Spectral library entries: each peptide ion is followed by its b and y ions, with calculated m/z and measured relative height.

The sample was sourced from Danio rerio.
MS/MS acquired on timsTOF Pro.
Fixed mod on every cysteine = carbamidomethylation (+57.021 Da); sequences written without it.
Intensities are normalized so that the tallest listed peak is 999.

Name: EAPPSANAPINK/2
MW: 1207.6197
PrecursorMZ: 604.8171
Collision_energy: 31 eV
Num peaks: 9
261.156 581 y2
374.240 400 y3
471.293 999 y4
542.330 436 y5
553.262 581 b6
656.373 745 y6
727.410 400 y7
814.442 490 y8
911.495 672 y9

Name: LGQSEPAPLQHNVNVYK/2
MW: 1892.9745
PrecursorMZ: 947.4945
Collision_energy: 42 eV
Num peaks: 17
299.171 106 b3
310.176 835 y2
386.203 303 b4
409.245 180 y3
515.246 999 b5
523.287 90 y4
612.299 303 b6
622.356 508 y5
683.336 622 b7
736.399 188 y6
873.458 74 y7
893.473 475 b9
1001.516 188 y8
1211.653 360 y10
1272.633 74 b12
1371.702 303 b13
1379.743 197 y12

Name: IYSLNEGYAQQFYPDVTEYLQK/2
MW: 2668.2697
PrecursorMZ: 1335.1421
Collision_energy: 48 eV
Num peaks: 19
277.155 518 b2
388.255 407 y3
477.271 370 b4
551.319 839 y4
591.314 111 b5
680.361 111 y5
720.356 308 b6
777.378 518 b7
781.409 999 y6
880.477 111 y7
940.441 666 b8
995.504 123 y8
1092.557 234 y9
1139.537 111 b10
1255.620 123 y10
1267.595 617 b11
1402.689 530 y11
1530.747 111 y12
1577.727 111 b13

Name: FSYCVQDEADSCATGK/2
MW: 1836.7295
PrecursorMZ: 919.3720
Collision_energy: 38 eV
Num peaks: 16
305.182 768 y3
376.219 707 y4
398.171 384 b3
536.250 876 y5
558.202 569 b4
623.282 599 y6
657.270 661 b5
738.309 999 y7
785.329 277 b6
809.346 154 y8
900.356 722 b7
938.388 369 y9
1053.415 154 y10
1181.474 338 y11
1215.462 138 b10
1280.542 307 y12

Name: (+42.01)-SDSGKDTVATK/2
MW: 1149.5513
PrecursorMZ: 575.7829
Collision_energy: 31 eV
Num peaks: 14
248.160 999 y2
319.198 999 y3
418.266 386 y4
519.314 431 y5
632.252 579 b6
634.341 136 y6
733.300 579 b7
762.436 454 y7
819.457 738 y8
832.368 284 b8
903.405 340 b9
906.489 125 y9
1004.453 114 b10
1021.516 102 y10